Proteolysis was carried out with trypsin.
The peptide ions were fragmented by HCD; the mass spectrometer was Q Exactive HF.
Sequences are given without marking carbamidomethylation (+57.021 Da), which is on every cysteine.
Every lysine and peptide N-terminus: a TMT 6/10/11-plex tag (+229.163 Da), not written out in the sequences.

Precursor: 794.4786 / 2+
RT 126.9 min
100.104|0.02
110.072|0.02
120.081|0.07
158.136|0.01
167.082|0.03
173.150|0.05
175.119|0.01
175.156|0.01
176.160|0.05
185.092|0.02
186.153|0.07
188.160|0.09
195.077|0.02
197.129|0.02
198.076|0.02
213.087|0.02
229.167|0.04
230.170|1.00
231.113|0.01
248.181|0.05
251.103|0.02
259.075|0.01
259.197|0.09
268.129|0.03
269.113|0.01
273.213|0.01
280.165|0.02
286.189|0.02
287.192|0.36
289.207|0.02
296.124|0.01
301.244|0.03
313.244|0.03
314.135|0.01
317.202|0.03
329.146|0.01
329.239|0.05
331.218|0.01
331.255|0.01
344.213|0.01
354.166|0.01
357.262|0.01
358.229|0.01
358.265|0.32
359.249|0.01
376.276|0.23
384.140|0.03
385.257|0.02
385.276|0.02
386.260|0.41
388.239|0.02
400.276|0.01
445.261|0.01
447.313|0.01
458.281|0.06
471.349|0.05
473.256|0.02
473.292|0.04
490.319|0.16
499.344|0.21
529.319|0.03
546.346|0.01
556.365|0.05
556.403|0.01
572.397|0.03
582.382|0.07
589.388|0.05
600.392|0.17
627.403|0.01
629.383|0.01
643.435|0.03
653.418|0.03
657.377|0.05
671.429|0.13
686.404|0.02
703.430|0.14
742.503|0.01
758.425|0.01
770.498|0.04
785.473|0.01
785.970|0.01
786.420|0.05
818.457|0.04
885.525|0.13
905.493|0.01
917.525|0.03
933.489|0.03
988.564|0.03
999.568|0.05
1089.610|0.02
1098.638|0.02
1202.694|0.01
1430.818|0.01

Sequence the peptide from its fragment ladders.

Taking the precursor at m/z 794.4786 with its charge of 2+, we get a neutral mass of 1586.943 Da.

y series | from C-terminus | start H2O + H+ (19.018):
y1 376.276: +357.258 = K(+229.16)
y2 490.319: +114.043 = N
y3 589.388: +99.069 = V
y4 703.430: +114.042 = N
y5 818.457: +115.027 = D
y6 917.525: +99.068 = V
y7 988.564: +71.039 = A
y8 1089.610: +101.046 = T
y9 1202.694: +113.084 = L/I
Gap between the last y ion and the whole peptide (MH+): 385.26 = perhaps R, or G + V, after taking off the terminal +229.16 (order unknown)

b ladder from the N-terminus, baseline proton = 1.007:
b1 287.192: +286.185 = G with the terminal +229.16
b2 386.260: +99.068 = V
b3 499.344: +113.084 = L/I
b4 600.392: +101.048 = T
b5 671.429: +71.037 = A
b6 770.498: +99.069 = V
b7 885.525: +115.027 = D
b8 999.568: +114.043 = N
b9 1098.638: +99.070 = V
Taking water and the last b ion from MH+ leaves 471.30 = perhaps K(+229.16) + N (order unknown)

Spectrum assigned to GVLTAVDNVNK (calc. 1586.940 Da). These steps cannot tell L from I.

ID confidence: 0.99
Assignments: 376.276 y1 +K, 490.319 y2 +N, 589.388 y3 +V, 703.430 y4 +N, 818.457 y5 +D, 917.525 y6 +V, 988.564 y7 +A, 1089.610 y8 +T, 1202.694 y9 +L, 287.192 b1 +G, 386.260 b2 +V, 499.344 b3 +L, 600.392 b4 +T, 671.429 b5 +A, 770.498 b6 +V, 885.525 b7 +D, 999.568 b8 +N, 1098.638 b9 +V, 359.249 y1-NH3, 473.292 y2-NH3, 686.404 y4-NH3, 582.382 b4-H2O, 653.418 b5-H2O, 259.197 a1, 358.265 a2, 471.349 a3, 572.397 a4, 643.435 a5, 742.503 a6, 785.473 prec-H2O++, 785.970 prec-NH3++, 329.146 int. VDN, 230.170 cleaved tag